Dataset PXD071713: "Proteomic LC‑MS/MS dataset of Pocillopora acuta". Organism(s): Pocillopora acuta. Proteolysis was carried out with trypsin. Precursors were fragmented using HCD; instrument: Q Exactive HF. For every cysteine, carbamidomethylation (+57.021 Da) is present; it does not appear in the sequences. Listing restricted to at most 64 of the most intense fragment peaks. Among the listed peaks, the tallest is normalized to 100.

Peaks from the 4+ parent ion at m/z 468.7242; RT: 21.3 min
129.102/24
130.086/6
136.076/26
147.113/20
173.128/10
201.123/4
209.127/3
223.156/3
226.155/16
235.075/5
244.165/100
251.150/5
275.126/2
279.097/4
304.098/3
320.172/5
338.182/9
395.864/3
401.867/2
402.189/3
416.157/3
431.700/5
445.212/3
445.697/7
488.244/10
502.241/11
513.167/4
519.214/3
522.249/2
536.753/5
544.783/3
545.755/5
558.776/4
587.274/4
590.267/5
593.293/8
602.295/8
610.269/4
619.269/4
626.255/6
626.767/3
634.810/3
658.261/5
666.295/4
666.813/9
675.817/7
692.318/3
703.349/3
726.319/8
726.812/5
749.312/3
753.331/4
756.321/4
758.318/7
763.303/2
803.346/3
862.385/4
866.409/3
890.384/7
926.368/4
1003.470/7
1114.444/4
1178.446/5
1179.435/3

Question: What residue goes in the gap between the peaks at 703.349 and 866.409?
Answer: Gap 163.060: tyrosine (Y), residue mass 163.063.

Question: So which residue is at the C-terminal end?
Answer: That is lysine (K).

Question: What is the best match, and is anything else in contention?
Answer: LSLHHDYHISM(+15.99)YDPK
Confidence: high, 99%

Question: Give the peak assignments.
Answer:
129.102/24 [y1-H2O]
130.086/6 [y1-NH3]
136.076/26 [imm Y]
147.113/20 [y1]
173.128/10 [a2]
201.123/4 [b2]
209.127/3 [?]
223.156/3 [LH-CO internal]
226.155/16 [y2-H2O]
235.075/5 [SM(+15.99) internal]
244.165/100 [y2]
251.150/5 [LH internal]
275.126/2 [HH internal]
279.097/4 [DY internal]
304.098/3 [?]
320.172/5 [SLH-H2O internal]
338.182/9 [SLH internal]
395.864/3 [?]
401.867/2 [b10+++]
402.189/3 [?]
416.157/3 [HDY internal]
431.700/5 [?]
445.212/3 [?]
445.697/7 [?]
488.244/10 [?]
502.241/11 [b8++]
513.167/4 [SM(+15.99)YD internal]
519.214/3 [?]
522.249/2 [y4]
536.753/5 [?]
544.783/3 [?]
545.755/5 [?]
558.776/4 [b9++]
587.274/4 [?]
590.267/5 [?]
593.293/8 [b10-H2O++]
602.295/8 [b10++]
610.269/4 [?]
619.269/4 [?]
626.255/6 [?]
626.767/3 [?]
634.810/3 [?]
658.261/5 [?]
666.295/4 [?]
666.813/9 [b11-H2O++]
675.817/7 [b11++]
692.318/3 [y6-CH4SO]
703.349/3 [b6]
726.319/8 [?]
726.812/5 [?]
749.312/3 [?]
753.331/4 [?]
756.321/4 [y6]
758.318/7 [?]
763.303/2 [?]
803.346/3 [?]
862.385/4 [?]
866.409/3 [b7]
890.384/7 [?]
926.368/4 [?]
1003.470/7 [b8]
1114.444/4 [?]
1178.446/5 [?]
1179.435/3 [?]

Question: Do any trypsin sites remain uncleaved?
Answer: No, none.

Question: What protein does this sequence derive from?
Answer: Glutamine synthetase (A0A3G7GJU7, Pocillopora damicornis), residues 273 to 287; it is shared, with other genes numbering 2.

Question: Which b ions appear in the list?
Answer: b2, b6, b7, b8, b9, b10 and b11.

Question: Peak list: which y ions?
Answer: y1, y2, y4 and y6.